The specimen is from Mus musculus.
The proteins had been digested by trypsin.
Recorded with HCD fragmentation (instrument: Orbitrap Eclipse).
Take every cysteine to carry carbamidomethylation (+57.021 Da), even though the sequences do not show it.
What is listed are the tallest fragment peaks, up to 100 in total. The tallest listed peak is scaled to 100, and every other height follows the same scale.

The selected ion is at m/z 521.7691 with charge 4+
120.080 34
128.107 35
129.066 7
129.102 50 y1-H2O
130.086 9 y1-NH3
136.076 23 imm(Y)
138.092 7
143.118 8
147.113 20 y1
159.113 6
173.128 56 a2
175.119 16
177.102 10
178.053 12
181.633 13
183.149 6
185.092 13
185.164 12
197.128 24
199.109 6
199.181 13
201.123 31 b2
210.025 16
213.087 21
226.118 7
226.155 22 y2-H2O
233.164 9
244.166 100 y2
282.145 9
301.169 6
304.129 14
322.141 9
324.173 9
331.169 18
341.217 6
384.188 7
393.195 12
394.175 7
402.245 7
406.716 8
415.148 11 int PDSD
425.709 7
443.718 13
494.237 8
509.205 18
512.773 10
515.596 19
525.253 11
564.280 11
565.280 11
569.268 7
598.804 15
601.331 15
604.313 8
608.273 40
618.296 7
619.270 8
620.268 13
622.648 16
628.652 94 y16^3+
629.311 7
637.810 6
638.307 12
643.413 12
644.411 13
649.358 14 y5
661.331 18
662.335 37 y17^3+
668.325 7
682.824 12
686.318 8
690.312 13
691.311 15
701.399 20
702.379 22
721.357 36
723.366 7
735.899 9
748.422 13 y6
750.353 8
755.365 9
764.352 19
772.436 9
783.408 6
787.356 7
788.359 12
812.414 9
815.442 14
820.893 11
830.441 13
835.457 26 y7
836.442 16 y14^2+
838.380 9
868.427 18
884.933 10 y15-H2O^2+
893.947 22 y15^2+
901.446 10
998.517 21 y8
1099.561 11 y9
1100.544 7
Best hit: VTPDSDKNKTYSVEYLPK
Estimated probability: 99%
PTMs: none
Formula: C93H146N22O32
Matched intensity: 37%
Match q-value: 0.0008
Protein match: Filamin-B (Flnb, Q80X90)
Location: 305-322
Order not fixed by the main ion series: S5-K9, E14-L16
Another precursor seems to contribute: SSFLVDCSK, 2+, precursor 521.75. Ions: 322.141 [b3], 394.175 [y3], 509.205 [y4], 608.273 [y5], 721.357 [y6], 868.427 [y7]